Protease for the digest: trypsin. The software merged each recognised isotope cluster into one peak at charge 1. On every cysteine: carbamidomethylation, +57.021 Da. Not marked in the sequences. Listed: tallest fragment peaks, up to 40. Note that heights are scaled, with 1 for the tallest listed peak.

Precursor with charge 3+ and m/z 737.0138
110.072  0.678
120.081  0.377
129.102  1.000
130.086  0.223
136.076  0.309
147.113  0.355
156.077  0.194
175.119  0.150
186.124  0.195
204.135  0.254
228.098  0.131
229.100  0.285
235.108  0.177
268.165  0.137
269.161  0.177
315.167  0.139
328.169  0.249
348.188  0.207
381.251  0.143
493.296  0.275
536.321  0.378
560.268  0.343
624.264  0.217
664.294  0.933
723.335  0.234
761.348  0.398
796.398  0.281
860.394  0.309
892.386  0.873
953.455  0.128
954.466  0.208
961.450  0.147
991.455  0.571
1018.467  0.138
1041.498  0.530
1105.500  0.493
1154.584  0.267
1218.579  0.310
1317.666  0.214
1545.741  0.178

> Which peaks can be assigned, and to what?
y1+ = 147.113, y2+ = 204.135, y4+ = 348.188, y6+ = 624.264, y7+ = 723.335, y8+ = 860.394, y9+ = 961.450, y10+ = 1018.467, y11+ = 1105.500, y12+ = 1218.579, y15+ = 1545.741, b2+ = 186.124, b3+ = 315.167, b6+ = 664.294, b7+ = 761.348, b8+ = 892.386, b9+ = 991.455, y1-H2O+ = 129.102, y1-NH3+ = 130.086, y6-CH4SO+ = 560.268, y8-CH4SO+ = 796.398, y10-CH4SO+ = 954.466, y11-CH4SO+ = 1041.498, y12-CH4SO+ = 1154.584, internal-PM = 229.100, internal-SF = 235.108, internal-PMV = 328.169, H immonium = 110.072, F immonium = 120.081

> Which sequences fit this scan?
KGESFDPMVLSGTHVM[Oxidation]EGSGK, probability 0.99

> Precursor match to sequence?
The calculated m/z equals 737.0136; accordingly, the error equals +0.2 ppm.